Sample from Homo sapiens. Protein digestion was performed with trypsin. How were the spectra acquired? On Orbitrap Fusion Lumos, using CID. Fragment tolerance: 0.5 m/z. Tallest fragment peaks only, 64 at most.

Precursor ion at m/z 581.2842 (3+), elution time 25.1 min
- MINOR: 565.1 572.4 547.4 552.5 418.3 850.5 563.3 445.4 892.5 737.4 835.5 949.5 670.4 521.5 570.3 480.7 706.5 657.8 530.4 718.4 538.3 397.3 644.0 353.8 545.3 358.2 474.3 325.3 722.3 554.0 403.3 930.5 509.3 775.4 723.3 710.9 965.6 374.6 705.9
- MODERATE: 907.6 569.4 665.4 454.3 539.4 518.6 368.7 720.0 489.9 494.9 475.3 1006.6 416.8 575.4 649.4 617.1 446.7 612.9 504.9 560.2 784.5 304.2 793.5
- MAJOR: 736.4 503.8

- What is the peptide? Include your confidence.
  #1 (+229.16)-QYQGSGGVAM(+15.99)DVER [confident]

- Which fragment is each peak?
  m/z 304.2: y2 +ER
m/z 403.3: y3 +V
m/z 665.4: y5 +M(+15.99)D
m/z 736.4: y6 +A
m/z 368.7: y6(2+)
m/z 835.5: y7 +V
m/z 418.3: y7(2+)
m/z 892.5: y8 +G
m/z 446.7: y8(2+)
m/z 949.5: y9 +G
m/z 475.3: y9(2+)
m/z 547.4: y11(2+) +GS
m/z 358.2: b1 +(+229.16)-Q
m/z 521.5: b2 +Y
m/z 649.4: b3 +Q
m/z 706.5: b4 +G
m/z 793.5: b5 +S
m/z 850.5: b6 +G
m/z 907.6: b7 +G
m/z 454.3: b7(2+)
m/z 1006.6: b8 +V
m/z 503.8: b8(2+)
m/z 539.4: b9(2+) +A
m/z 612.9: b10(2+) +M(+15.99)
m/z 670.4: b11(2+) +D
m/z 720.0: b12(2+) +V
m/z 784.5: b13(2+) +E
m/z 718.4: y6-18
m/z 494.9: b8-18(2+)
m/z 530.4: b9-18(2+)
m/z 575.4: prec-18(3+)
m/z 737.4: y6+i

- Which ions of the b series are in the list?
  b1, b2, b3, b4, b5, b6, b7, b8, b9, b10, b11, b12 and b13.